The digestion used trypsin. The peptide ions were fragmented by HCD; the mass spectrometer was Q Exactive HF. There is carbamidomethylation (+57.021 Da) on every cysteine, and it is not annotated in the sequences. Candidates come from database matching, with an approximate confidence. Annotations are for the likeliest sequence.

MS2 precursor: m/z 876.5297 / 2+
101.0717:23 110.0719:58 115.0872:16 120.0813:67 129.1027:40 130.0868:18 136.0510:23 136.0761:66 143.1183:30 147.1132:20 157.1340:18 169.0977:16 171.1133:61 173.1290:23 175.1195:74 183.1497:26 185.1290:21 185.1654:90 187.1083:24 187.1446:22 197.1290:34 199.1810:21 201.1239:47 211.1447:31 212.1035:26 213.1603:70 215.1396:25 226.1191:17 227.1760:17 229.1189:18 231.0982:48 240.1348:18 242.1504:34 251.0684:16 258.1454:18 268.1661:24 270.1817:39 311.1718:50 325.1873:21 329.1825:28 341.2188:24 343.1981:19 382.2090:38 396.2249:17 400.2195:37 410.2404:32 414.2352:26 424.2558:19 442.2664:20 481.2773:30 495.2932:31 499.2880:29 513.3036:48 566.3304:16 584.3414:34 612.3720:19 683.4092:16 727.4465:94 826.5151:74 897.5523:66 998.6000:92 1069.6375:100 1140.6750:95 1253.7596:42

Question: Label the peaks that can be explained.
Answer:
y11	1069.6375
y12	1140.6750
y7	727.4465
y10	998.6000
y8	826.5151
y1	175.1195
y9	897.5523
b2	171.1133
y13	1253.7596
b3	270.1817
internal AVA	242.1504
b5-H2O	410.2404
a2	143.1183
b6-H2O	481.2773
b6	499.2880
internal AVAS	329.1825
internal AVP	268.1661
b4	341.2188
internal ASAL	343.1981
b7	612.3720
internal VAS-H2O	240.1348
internal VAS	258.1454
b8	683.4092

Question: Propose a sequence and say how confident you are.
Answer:
* VAVASALAATAVPAIVTAR (0.99)

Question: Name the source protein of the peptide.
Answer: Large ribosomal subunit protein uL4 C-terminal domain-containing protein (CFC21_007466, A0A9R1IRE6, Triticum aestivum), residues 125 to 143; it is shared, with other genes numbering 6.

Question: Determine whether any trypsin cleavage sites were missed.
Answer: No missed sites.

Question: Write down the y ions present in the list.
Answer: y1, y7, y8, y9, y10, y11, y12 and y13.

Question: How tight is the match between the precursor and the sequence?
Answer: The computed m/z is 876.5225; the error is therefore +8.2 ppm.